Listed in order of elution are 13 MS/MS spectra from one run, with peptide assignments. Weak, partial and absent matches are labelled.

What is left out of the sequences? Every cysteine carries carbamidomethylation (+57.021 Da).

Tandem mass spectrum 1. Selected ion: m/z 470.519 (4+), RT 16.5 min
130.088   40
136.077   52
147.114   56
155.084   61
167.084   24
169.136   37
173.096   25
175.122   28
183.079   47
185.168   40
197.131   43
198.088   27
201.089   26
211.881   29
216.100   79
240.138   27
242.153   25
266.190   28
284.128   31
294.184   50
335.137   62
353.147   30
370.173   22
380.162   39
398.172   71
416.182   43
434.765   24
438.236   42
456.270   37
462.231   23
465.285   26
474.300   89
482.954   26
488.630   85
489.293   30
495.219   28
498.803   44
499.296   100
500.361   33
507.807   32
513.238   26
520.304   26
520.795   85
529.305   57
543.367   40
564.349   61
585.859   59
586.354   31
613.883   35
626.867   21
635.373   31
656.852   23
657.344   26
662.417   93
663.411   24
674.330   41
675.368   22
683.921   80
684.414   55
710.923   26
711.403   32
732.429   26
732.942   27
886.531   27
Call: no reliable match

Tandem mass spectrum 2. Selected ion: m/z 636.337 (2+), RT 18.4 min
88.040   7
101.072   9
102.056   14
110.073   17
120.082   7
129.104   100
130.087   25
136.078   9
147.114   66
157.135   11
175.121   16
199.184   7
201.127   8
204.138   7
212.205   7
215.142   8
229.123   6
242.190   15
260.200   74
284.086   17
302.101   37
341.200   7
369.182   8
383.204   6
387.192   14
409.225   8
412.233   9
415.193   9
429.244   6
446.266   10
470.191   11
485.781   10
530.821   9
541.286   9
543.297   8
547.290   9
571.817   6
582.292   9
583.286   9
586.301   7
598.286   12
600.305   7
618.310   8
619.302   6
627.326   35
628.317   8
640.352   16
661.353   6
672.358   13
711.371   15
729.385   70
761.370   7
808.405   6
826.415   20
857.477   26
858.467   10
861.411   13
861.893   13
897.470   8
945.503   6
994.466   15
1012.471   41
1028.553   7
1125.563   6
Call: EGDLKGPEADIK
Conf.: very strong
Share of listed intensity explained: 61%
Specificity: one end was not made by the enzyme
Explained peaks:
147.11 y(1)
260.20 y(2)
446.27 y(4)
672.36 y(6)
729.39 y(7)
857.48 y(8)
429.24 y(8)^2
485.78 y(9)^2
543.30 y(10)^2
571.82 y(11)^2
302.10 b(3)
600.31 b(6)
1012.47 b(10)
1125.56 b(11)
129.10 y(1)-H2O
130.09 y(1)-NH3
242.19 y(2)-H2O
711.37 y(7)-H2O
582.29 b(6)-H2O
994.47 b(10)-H2O
102.06 a(1)
627.33 precursor-H2O^2
88.04 imm D

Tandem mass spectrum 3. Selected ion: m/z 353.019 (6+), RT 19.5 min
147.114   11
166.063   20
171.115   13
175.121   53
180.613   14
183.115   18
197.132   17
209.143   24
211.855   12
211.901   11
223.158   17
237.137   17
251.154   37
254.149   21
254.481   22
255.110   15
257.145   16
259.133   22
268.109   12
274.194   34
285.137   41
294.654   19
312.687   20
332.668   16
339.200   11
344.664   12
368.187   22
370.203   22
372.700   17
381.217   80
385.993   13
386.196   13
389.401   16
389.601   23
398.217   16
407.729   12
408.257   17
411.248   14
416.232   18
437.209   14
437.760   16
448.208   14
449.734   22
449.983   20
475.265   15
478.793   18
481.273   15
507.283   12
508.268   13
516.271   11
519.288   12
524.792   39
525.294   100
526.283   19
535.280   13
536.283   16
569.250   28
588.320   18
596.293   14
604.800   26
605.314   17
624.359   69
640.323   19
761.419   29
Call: GIFHIHEACSSIHVNHVR
Conf.: very strong
Share of listed intensity explained: 55%
Specificity: one end was not made by the enzyme
Explained peaks:
175.12 y(1)
274.19 y(2)
411.25 y(3)
525.29 y(4)
624.36 y(5)
312.69 y(5)^2
761.42 y(6)
381.22 y(6)^2
254.48 y(6)^3
437.76 y(7)^2
481.27 y(8)^2
524.79 y(9)^2
604.80 y(10)^2
640.32 y(11)^2
171.12 b(2)
507.28 y(4)-H2O
508.27 y(4)-NH3
372.70 y(6)-NH3^2
516.27 y(9)-NH3^2
596.29 y(10)-NH3^2
209.14 int. HV-CO
223.16 int. HI-CO
237.14 int. HV
251.15 int. HI
285.14 int. FH
535.28 int. FHIH

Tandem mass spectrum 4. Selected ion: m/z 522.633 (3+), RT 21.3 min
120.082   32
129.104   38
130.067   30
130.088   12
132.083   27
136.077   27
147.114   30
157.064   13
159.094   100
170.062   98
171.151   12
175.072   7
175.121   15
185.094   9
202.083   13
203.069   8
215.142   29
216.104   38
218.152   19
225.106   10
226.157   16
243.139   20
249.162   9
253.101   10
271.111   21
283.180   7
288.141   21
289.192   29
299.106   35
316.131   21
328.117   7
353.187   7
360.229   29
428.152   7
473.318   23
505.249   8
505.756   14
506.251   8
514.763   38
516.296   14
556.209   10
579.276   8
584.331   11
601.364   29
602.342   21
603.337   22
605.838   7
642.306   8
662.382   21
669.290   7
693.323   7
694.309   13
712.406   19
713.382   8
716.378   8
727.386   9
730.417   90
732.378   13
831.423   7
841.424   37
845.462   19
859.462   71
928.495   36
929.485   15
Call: LELGPKPEVAQQTR
Conf.: moderate
Explained peaks:
175.12 y(1)
928.50 y(8)
605.84 y(11)^2
662.38 y(12)^2
243.14 b(2)
215.14 a(2)

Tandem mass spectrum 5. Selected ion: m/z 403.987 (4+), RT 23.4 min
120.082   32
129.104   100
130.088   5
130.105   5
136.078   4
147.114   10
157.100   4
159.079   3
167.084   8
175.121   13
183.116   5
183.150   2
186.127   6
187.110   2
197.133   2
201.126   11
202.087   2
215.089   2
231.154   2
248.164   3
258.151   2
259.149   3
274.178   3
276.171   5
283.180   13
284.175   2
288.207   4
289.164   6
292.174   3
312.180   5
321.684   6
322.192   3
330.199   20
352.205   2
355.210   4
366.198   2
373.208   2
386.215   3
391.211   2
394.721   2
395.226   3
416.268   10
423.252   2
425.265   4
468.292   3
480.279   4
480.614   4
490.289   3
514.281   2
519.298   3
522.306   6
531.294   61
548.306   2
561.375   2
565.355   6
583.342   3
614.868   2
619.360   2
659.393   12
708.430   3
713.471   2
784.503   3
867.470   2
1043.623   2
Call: GVEVGKPTHFTVLTK
Conf.: strong
Share of listed intensity explained: 42%
Specificity: one end was not made by the enzyme
Explained peaks:
147.11 y(1)
248.16 y(2)
561.38 y(5)
708.43 y(6)
423.25 y(7)^2
522.31 y(9)^2
614.87 y(11)^2
519.30 y(14)^3
157.10 b(2)
130.09 y(1)-NH3
129.10 a(2)
258.15 a(3)
283.18 int. GKP
120.08 imm F
130.11 a(2) isotope

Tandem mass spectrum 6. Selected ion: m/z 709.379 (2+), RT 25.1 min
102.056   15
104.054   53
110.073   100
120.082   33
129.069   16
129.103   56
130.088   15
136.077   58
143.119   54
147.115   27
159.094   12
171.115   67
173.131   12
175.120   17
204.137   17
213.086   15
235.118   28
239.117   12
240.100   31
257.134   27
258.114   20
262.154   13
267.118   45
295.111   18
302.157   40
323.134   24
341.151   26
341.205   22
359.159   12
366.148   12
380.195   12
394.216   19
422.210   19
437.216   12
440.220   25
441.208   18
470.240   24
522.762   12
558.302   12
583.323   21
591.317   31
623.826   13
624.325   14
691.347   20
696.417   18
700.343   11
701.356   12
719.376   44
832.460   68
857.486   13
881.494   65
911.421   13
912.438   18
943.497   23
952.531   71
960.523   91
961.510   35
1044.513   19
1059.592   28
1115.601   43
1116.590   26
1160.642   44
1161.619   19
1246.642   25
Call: EQTVQLQSELSR
Conf.: very strong
Share of listed intensity explained: 28%
Specificity: one end was not made by the enzyme
Explained peaks:
175.12 y(1)
262.15 y(2)
591.32 y(5)
719.38 y(6)
832.46 y(7)
960.52 y(8)
1059.59 y(9)
1160.64 y(10)
258.11 b(2)
359.16 b(3)
943.50 y(8)-NH3
240.10 b(2)-H2O
341.15 b(3)-H2O
440.22 b(4)-H2O
441.21 b(4)-NH3
102.06 a(1)

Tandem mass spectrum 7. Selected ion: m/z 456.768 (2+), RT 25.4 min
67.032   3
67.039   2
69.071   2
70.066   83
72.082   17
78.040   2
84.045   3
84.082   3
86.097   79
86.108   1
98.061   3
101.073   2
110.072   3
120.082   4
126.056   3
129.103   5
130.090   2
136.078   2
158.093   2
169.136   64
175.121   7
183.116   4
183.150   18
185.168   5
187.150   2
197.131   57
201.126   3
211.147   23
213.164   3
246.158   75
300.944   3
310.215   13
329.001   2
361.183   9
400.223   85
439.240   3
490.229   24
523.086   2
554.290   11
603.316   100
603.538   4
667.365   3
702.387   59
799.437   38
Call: IPVIEDAR
Conf.: moderate
Could also be: IPVLEDAR [very weak]
Explained peaks, taking the likeliest candidate:
175.12 y(1)
246.16 y(2)
361.18 y(3)
490.23 y(4)
603.32 y(5)
702.39 y(6)
799.44 y(7)
400.22 y(7)^2
211.15 b(2)
310.22 b(3)
667.37 b(6)
158.09 y(1)-NH3
183.15 a(2)
169.14 int. PV-CO
185.17 int. VI-CO
197.13 int. PV
213.16 int. VI
554.29 int. PVIED
70.07 imm P
72.08 imm V
84.05 imm E-H2O
86.10 imm L/I

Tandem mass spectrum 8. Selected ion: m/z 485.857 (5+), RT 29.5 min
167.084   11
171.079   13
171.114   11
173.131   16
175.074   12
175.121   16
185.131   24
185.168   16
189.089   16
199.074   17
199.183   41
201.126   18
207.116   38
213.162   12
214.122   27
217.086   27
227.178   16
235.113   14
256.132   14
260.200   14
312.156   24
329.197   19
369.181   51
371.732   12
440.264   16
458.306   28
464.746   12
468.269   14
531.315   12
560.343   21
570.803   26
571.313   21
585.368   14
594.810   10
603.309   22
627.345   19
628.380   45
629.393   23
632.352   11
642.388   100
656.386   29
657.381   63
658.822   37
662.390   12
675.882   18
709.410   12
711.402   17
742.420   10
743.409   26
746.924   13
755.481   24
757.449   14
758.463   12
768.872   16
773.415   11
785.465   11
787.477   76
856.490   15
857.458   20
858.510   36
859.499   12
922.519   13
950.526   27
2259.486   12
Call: AVDADKHHSLGGQYGVQGFPTIK
Conf.: strong
Share of listed intensity explained: 13%
Specificity: one end was not made by the enzyme
Explained peaks:
260.20 y(2)
458.31 y(4)
662.39 y(6)
171.11 b(2)
369.18 b(7)^2
658.82 b(13)^2
768.87 b(15)^2
773.42 y(7)-NH3

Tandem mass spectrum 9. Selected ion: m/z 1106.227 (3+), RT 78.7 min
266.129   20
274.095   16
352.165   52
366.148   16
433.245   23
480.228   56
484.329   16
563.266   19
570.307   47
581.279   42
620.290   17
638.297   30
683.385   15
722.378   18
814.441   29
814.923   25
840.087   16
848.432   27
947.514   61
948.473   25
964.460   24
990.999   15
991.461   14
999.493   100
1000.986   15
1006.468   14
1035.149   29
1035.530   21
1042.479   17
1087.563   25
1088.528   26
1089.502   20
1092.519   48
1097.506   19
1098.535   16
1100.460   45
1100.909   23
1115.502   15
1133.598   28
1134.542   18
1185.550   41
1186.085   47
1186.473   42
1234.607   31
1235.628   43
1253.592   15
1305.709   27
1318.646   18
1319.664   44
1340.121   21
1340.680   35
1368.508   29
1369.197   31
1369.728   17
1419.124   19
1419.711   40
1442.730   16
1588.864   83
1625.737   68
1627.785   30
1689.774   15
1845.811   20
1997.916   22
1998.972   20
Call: VDHQTGPIVWGEPGTN(+0.98)GQHAFYQLIHQGTK
Conf.: strong
Could also be: VDHQTGPIVWGEPGTNGQ(+0.98)HAFYQLIHQGTK [very weak]
Share of listed intensity explained: 42%
Explained peaks, taking the likeliest candidate:
433.25 y(4)
570.31 y(5)
683.39 y(6)
1305.71 y(11)
1442.73 y(12)
814.44 y(14)^2
999.49 y(18)^2
1092.52 y(20)^2
1185.55 y(21)^2
352.17 b(3)
480.23 b(4)
581.28 b(5)
638.30 b(6)
848.43 b(8)
947.51 b(9)
1133.60 b(10)
1319.66 b(12)
1689.77 b(16)
1006.47 b(19)^2
1115.50 b(21)^2
991.00 y(18)-NH3^2
563.27 b(5)-H2O
620.29 b(6)-H2O

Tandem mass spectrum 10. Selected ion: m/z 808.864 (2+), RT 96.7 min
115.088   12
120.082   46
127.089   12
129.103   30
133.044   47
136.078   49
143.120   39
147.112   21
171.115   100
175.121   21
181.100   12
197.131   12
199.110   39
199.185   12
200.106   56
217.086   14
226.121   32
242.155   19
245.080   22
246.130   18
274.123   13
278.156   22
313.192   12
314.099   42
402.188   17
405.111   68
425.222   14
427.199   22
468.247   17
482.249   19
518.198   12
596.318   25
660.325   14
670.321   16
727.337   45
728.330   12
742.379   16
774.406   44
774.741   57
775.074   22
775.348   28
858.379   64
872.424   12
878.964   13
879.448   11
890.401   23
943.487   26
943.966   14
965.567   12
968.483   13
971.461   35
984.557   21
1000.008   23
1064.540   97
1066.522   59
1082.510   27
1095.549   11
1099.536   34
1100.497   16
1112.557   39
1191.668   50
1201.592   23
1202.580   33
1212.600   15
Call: DECIQIMGGMGFMK
Conf.: very strong
Share of listed intensity explained: 32%
Specificity: one end was not made by the enzyme
Explained peaks:
147.11 y(1)
278.16 y(2)
425.22 y(3)
482.25 y(4)
670.32 y(6)
727.34 y(7)
858.38 y(8)
971.46 y(9)
1099.54 y(10)
1212.60 y(11)
245.08 b(2)
405.11 b(3)
518.20 b(4)
890.40 b(7)
129.10 y(1)-H2O
1082.51 y(10)-NH3
217.09 a(2)
402.19 int. CIQ
120.08 imm F
133.04 imm C(cam)

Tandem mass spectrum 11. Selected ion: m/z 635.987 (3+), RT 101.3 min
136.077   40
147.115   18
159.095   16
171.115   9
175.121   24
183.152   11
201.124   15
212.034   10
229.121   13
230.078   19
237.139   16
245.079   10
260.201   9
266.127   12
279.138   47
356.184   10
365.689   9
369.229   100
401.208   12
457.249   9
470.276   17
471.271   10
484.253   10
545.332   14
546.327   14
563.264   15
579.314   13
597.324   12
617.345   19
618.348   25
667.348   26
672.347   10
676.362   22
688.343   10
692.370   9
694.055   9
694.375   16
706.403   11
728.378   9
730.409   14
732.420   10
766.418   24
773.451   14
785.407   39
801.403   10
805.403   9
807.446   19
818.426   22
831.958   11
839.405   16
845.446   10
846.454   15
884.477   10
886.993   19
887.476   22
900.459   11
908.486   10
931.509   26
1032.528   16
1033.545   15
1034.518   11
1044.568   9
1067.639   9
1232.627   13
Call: ETNLTFVGCVGMLDPPR
Conf.: very strong
Share of listed intensity explained: 23%
Specificity: one end was not made by the enzyme
Explained peaks:
175.12 y(1)
369.23 y(3)
484.25 y(4)
597.32 y(5)
728.38 y(6)
785.41 y(7)
884.48 y(8)
805.40 b(7)
579.31 y(5)-H2O
356.18 y(6)-NH3^2
688.34 b(6)-H2O

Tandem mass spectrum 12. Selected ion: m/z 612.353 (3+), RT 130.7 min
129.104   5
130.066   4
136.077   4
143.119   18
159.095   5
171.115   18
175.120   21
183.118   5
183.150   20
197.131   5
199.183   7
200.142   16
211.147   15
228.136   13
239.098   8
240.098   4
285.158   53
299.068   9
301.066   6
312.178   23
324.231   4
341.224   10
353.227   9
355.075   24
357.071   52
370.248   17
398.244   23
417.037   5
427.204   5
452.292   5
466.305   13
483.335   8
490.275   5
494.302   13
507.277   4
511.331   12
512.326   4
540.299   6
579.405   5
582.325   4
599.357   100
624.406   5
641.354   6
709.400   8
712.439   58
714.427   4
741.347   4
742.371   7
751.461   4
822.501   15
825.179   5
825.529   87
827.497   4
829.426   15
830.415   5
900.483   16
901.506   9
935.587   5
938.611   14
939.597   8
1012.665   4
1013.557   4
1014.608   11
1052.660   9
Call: IPILQWAIASTTLDHR
Conf.: very strong
Share of listed intensity explained: 18%
Specificity: one end was not made by the enzyme
Explained peaks:
175.12 y(1)
312.18 y(2)
427.20 y(3)
540.30 y(4)
641.35 y(5)
742.37 y(6)
829.43 y(7)
1013.56 y(9)
507.28 y(9)^2
211.15 b(2)
324.23 b(3)
751.46 b(6)
822.50 b(7)
935.59 b(8)
183.15 a(2)
159.10 imm W

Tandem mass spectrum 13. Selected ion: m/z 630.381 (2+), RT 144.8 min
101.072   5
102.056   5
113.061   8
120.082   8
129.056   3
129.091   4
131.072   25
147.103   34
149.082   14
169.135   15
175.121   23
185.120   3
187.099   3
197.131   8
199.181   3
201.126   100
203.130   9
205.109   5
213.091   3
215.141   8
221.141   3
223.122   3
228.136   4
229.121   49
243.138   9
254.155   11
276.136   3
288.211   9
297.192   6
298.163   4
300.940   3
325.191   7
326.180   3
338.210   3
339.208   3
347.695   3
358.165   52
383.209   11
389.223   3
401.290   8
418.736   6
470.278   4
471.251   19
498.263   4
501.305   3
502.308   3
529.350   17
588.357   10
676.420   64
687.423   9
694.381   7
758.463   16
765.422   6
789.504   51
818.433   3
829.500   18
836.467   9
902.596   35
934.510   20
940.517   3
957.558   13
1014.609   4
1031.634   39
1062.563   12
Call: DIELLFQLLR
Conf.: very strong
Share of listed intensity explained: 60%
Specificity: one end was not made by the enzyme
Explained peaks:
175.12 y(1)
288.21 y(2)
401.29 y(3)
529.35 y(4)
676.42 y(5)
789.50 y(6)
902.60 y(7)
1031.63 y(8)
229.12 b(2)
358.17 b(3)
471.25 b(4)
1014.61 y(8)-NH3
201.13 a(2)
215.14 int. IE-CO
243.14 int. IE
276.14 int. FQ
389.22 int. LFQ
502.31 int. LLFQ
101.07 imm Q
102.06 imm E
120.08 imm F

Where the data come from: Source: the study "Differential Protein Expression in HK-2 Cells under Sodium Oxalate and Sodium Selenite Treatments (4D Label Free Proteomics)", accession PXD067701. The sample is from Homo sapiens. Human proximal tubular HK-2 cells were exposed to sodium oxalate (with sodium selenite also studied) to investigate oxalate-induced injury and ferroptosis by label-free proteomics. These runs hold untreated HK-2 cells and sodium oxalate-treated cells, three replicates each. Recorded for this sample: strain: HK-2; material: cells. The protein sample was treated with trypsin for digestion. Instrument = Q Exactive; fragmentation = HCD.